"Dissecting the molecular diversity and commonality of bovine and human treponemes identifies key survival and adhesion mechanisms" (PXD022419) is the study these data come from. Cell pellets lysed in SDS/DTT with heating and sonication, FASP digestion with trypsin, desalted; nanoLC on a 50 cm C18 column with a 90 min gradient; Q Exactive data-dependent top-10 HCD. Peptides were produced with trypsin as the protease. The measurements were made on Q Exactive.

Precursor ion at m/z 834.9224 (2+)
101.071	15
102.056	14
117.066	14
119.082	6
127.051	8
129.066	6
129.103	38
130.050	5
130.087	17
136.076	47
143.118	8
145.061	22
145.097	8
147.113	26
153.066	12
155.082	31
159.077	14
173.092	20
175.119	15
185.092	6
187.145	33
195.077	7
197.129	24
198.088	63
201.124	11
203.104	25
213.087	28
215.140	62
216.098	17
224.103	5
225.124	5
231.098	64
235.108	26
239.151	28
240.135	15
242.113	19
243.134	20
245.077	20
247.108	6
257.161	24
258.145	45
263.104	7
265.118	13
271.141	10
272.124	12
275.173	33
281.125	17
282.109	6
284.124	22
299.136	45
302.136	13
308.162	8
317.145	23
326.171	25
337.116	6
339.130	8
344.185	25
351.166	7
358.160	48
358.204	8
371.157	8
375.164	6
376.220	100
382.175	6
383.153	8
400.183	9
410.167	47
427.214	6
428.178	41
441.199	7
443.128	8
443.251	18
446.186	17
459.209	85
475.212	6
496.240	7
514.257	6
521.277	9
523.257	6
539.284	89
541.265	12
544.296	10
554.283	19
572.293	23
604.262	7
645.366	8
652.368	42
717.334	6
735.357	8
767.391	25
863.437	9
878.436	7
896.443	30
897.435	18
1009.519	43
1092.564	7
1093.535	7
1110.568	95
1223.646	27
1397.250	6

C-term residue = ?
K = lysine.

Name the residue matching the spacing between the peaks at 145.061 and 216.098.
It works out to 71.037, which fits alanine (A) (residue mass 71.037).

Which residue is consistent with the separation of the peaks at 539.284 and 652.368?
The separation is 113.084, consistent with leucine or isoleucine (L/I) at residue mass 113.084.

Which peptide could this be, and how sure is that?
  GSATEITLEDIYTQK (confidence 99%)

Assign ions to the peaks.
101.071 → immonium Q
102.056 → immonium E
117.066 → a2
127.051 → b2-H2O
129.103 → y1-H2O
130.087 → y1-NH3
136.076 → immonium Y
145.061 → b2
145.097 → AT-CO internal
147.113 → y1
155.082 → AT-H2O internal
159.077 → SA internal
173.092 → AT internal
187.145 → IT-CO internal
197.129 → IT-H2O internal
198.088 → b3-H2O
203.104 → TE-CO internal
213.087 → TE-H2O internal
215.140 → IT internal
216.098 → b3
225.124 → EI-H2O internal
231.098 → TE internal
243.134 → EI internal
245.077 → ED internal
247.108 → YT-H2O internal
257.161 → y2-H2O
258.145 → y2-NH3
265.118 → YT internal
275.173 → y2
284.124 → ATE-H2O internal
299.136 → b4-H2O
302.136 → ATE internal
317.145 → b4
358.160 → LED internal
358.204 → y3-H2O
376.220 → y3
428.178 → b5-H2O
446.186 → b5
459.209 → TLED internal
521.277 → y4-H2O
539.284 → y4
541.265 → b6-H2O
652.368 → y5
767.391 → y6
878.436 → y7-H2O
896.443 → y7
1009.519 → y8
1092.564 → y9-H2O
1093.535 → y9-NH3
1110.568 → y9
1223.646 → y10

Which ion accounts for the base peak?
m/z 376.220 is assigned as y3, that is, the last 3 residues (TQK), charge 1+.

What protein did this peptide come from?
EF-hand domain-containing protein (TPHV1_40042, A0A0B7GV59, Treponema phagedenis), residues 122 to 136.

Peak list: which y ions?
y1, y2, y3, y4, y5, y6, y7, y8, y9 and y10.

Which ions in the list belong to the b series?
b2, b3, b4 and b5.